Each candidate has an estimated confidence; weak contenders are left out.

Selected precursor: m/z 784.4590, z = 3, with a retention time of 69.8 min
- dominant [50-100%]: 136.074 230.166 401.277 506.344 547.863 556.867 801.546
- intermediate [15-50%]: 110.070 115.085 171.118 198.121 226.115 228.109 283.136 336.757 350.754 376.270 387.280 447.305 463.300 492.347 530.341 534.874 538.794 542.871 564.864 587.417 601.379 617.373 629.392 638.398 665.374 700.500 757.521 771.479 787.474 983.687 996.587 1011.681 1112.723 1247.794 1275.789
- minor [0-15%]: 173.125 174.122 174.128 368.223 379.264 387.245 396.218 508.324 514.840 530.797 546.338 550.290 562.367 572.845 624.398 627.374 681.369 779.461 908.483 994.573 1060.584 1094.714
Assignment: [TMT6plex]-K[TMT6plex]LTPITYPQGLAM[Dioxidation]AK[TMT6plex] - fairly confident
Modified residues: a TMT 6/10/11-plex tag on the N-terminus, a TMT 6/10/11-plex tag on K1, dioxidation on M13 and a TMT 6/10/11-plex tag on K15 | Theoretical neutral mass: 2350.3903 Da | Precursor mass error: -14.9 ppm | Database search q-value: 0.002 | Protein: Ras-related C3 botulinum toxin substrate 1 (Rac1, P63001) | Neutral mass: 2350.355 Da | Residues the ladder does not order: P4-I5, P8-G10, A12-M13
Fragment assignments: 136.074 (Y immonium), 198.121 (internal PQ-CO), 226.115 (internal PQ), 230.166 (intact tag), 283.136 (internal PQG), 350.754 (b2++), 376.270 (y1), 396.218 (internal PQGL), 401.277 (b3++), 447.305 (y2), 506.344 (b5++), 538.794 (y8++), 547.863 (b6-H2O++), 556.867 (b6++), 587.417 (b1), 629.392 (b7-H2O++), 638.398 (b7++), 681.369 (y4), 700.500 (b2), 779.461 (b10++), 801.546 (b3), 983.687 (a5), 1011.681 (b5), 1094.714 (b6-H2O), 1112.723 (b6), 1247.794 (a7), 1275.789 (b7)

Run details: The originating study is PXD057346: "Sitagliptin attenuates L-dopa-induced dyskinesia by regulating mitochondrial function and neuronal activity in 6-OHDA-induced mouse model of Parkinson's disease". Organism: Mus musculus. Striatal proteins digested on S-Trap with trypsin/LysC, TMT 11-plex labelled, pooled, high-pH reversed-phase fractionated into 24 fractions; nanoLC on C18 with Orbitrap Exploris 240 plus FAIMS Pro (CV -45/-60), HCD MS/MS. Experimental condition: run type: fraction series; material: striatum; mixed conditions: vehicle + L-dopa and sitagliptin + L-dopa; fraction: fraction 09. For digestion, trypsin was used. The measurements used Orbitrap Exploris 240 as the mass spectrometer and HCD for fragmentation.